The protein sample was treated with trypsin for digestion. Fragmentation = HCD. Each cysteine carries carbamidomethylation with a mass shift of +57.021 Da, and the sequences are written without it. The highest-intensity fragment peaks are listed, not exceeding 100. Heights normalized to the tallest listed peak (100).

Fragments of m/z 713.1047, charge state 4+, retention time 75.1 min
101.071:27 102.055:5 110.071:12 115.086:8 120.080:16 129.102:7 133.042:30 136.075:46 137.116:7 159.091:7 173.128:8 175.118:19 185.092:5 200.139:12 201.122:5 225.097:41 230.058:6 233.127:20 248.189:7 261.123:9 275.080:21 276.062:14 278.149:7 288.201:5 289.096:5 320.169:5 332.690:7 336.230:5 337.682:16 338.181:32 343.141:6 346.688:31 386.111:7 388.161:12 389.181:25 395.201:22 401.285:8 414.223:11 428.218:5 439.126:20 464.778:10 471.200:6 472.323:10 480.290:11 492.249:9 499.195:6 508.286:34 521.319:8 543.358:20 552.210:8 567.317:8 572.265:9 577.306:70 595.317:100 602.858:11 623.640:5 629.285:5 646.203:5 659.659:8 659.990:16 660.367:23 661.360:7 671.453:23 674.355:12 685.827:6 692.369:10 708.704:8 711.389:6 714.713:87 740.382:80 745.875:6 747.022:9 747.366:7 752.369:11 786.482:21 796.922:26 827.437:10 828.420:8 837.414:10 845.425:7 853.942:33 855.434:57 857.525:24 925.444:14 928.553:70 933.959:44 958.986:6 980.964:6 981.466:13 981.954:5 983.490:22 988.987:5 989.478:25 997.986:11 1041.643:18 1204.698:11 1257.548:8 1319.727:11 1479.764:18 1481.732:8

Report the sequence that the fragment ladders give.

In neutral form, the 4+ precursor at m/z 713.1047 has a mass of 2848.390 Da.

y series, reading in from the C-terminus, initial value water plus a proton (19.018):
y1 175.118: +156.100 = R
y2 288.201: +113.083 = L/I
y3 401.285: +113.084 = L/I
y4 472.323: +71.038 = A
y5 543.358: +71.035 = A
y6 671.453: +128.095 = K
y7 786.482: +115.029 = D
y9 928.553: +142.071 = perhaps A + A
y10 1041.643: +113.090 = L/I
y11 1204.698: +163.055 = Y
y12 1319.727: +115.029 = D
y13 1479.764: +160.037 = C(+57.02)
Beyond the last y ion, up to the whole peptide (MH+): 1369.63 = residues left unassigned

b ladder from the N-terminus, baseline proton = 1.007:
b2 225.097: +224.090 = possibly H + S (order not shown)
b3 338.181: +113.084 = L/I
b4 395.201: +57.020 = G
b5 508.286: +113.085 = L/I
b6 595.317: +87.031 = S
b7 692.369: +97.052 = P
b8 855.434: +163.065 = Y
b9 983.490: +128.056 = Q

The complement of y 1479.764 lies 387.15 from b 983.490: residues left unassigned

Reading, N- to C-terminus: (224.090 Da)LGLSPYQ(387.15 Da)CDYL(142.071 Da)DKAALLR (unresolved stretches are given as masses). I and L are not distinguished.

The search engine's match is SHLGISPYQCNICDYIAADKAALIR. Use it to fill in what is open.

SH weighs 224.091, for the gap of 224.090.
C[Carbamidomethyl]NI weighs 387.158, for the gap of 387.15.
AA weighs 142.074, for the gap of 142.071.
Whole peptide: calculated 2848.400 Da, measured 2848.390.

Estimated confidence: 99%
Interpreted peaks:
y1 175.118
y2 288.201
y3 401.285
y4 472.323
y5 543.358
y6 671.453
y6^2 336.230
y7 786.482
y9 928.553
y9^2 464.778
y10 1041.643
y10^2 521.319
y11 1204.698
y11^2 602.858
y12 1319.727
y12^2 660.367
y13 1479.764
y13^2 740.382
y14^2 796.922
y15^2 853.942
y16^2 933.959
y17^2 997.986
y19^3 752.369
b2 225.097
b3 338.181
b4 395.201
b5 508.286
b6 595.317
b7 692.369
b7^2 346.688
b8 855.434
b8^2 428.218
b9 983.490
b9^2 492.249
b10^2 572.265
b11^2 629.285
b12^2 685.827
y15-NH3^2 845.425
y16-NH3^2 925.444
y17-H2O^2 988.987
y17-NH3^2 989.478
b3-H2O 320.169
b6-H2O 577.306
b7-H2O 674.355
b7-H2O^2 337.682
b8-H2O 837.414
a5 480.290
a8 827.437
int. IS-CO 173.128
int. SP 185.092
int. KA 200.139
int. IS 201.122
int. PY-CO 233.127
int. PY 261.123
int. CN 275.080
int. CD 276.062
int. QC 289.096
int. CNI 388.161
int. PYQ 389.181
int. CDY 439.126
int. ICDY 552.210
imm Q 101.071
imm H 110.071
imm C(cam) 133.042
imm Y 136.075